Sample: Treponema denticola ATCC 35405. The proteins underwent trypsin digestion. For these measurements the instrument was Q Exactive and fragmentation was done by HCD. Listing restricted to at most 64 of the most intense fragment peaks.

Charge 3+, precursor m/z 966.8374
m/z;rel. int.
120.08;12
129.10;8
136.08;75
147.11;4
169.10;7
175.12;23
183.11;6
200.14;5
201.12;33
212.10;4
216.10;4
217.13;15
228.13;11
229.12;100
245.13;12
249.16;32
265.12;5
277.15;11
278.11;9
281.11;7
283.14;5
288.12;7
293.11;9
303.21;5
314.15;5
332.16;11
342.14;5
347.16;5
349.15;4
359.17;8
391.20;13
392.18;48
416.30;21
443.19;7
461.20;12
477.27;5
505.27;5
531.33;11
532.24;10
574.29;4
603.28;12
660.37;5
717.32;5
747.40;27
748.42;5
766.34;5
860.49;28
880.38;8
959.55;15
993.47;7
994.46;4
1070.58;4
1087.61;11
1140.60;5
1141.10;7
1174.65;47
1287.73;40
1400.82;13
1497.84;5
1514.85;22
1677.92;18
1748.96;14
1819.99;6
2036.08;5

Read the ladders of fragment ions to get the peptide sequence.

The precursor at m/z 966.8374 with charge 3+ has a neutral mass of 2897.490 Da.

Stepping through the y ions from the C-terminus, beginning from water plus a proton (19.018):
y1 175.12: +156.10 = R
y2 303.21: +128.09 = K
y3 416.30: +113.09 = L/I
y4 531.33: +115.03 = D
y5 660.37: +129.04 = E
y6 747.40: +87.03 = S
y7 860.49: +113.09 = L/I
y8 959.55: +99.06 = V
y9 1087.61: +128.06 = Q
y10 1174.65: +87.04 = S
y11 1287.73: +113.08 = L/I
y12 1400.82: +113.09 = L/I
y13 1514.85: +114.03 = N
y14 1677.92: +163.07 = Y
y15 1748.96: +71.04 = A
y16 1819.99: +71.03 = A
y18 2036.08: +216.09 = a gap, perhaps D + T, or E + S
End of the y ladder to MH+: 862.42 = an unassigned stretch

Start at 1.007 (a proton) and follow the b series from the N-terminus:
b2 229.12: +228.11 = a gap, perhaps D + L/I, or E + V, or M + P
b3 392.18: +163.06 = Y
b4 505.27: +113.09 = L/I

Across the two ladders, b 505.27 to the complement of y 2036.08: 358.15 = an unassigned stretch

Reading, N- to C-terminus: [228.11]YL[358.15][216.09]AAYNLLSQVLSEDLKR (unresolved stretches are given as masses). I and L are not distinguished.

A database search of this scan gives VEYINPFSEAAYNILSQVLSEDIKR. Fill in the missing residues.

228.11 Da is VE, whose residues add up to 228.111.
358.15 Da is NPF, whose residues add up to 358.164.
216.09 Da is SE, whose residues add up to 216.075.
Peptide mass: 2897.481 Da (calculated).

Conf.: 0.99
Marked peaks:
ion	m/z
y1	175.12
y2	303.21
y3	416.30
y4	531.33
y5	660.37
y6	747.40
y7	860.49
y8	959.55
y9	1087.61
y10	1174.65
y11	1287.73
y12	1400.82
y13	1514.85
y14	1677.92
y15	1748.96
y16	1819.99
y18	2036.08
y20²⁺	1140.60
b2	229.12
b3	392.18
b4	505.27
y3-NH3²⁺	200.14
y9-NH3	1070.58
y13-NH3	1497.84
a2	201.12
a4	477.27
internal-NP	212.10
internal-SQ	216.10
internal-PF-CO	217.13
internal-IN	228.13
internal-PF	245.13
internal-YI-CO	249.16
internal-EY-CO	265.12
internal-YI	277.15
internal-YN	278.11
internal-SEA	288.12
internal-EY	293.11
internal-PFS-H2O	314.15
internal-PFS	332.16
internal-AYN	349.15
internal-YIN	391.20
internal-PFSE	461.20
internal-PFSEA	532.24
internal-PFSEAA	603.28
imm F	120.08
imm Y	136.08
y20²⁺ M+1	1141.10